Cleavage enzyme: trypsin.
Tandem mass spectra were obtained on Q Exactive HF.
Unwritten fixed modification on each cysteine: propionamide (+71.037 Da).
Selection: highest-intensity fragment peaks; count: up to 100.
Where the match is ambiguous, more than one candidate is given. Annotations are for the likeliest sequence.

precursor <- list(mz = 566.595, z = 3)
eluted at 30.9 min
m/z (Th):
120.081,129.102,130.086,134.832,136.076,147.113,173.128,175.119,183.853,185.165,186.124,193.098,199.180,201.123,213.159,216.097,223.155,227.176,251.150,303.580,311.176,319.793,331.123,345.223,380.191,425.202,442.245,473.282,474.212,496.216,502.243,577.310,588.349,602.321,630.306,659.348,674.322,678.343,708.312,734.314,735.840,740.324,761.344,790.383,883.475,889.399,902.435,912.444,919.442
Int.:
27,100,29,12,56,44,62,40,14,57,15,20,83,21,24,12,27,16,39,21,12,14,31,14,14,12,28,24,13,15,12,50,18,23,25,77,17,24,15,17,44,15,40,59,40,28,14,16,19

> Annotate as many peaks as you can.
175.119: y1 +R | 345.223: y3 +VA | 473.282: y4 +Q | 602.321: y5 +E | 659.348: y6 +G | 790.383: y7 +M | 201.123: b2 +SL | 630.306: b6 | 761.344: b7 +M | 740.324: y13-18^2 | 173.128: a2

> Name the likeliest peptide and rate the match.
SLKEGDMM[Oxidation]MGEQVAR 90%; else SLKEGDM[Oxidation]MMGEQVAR 5%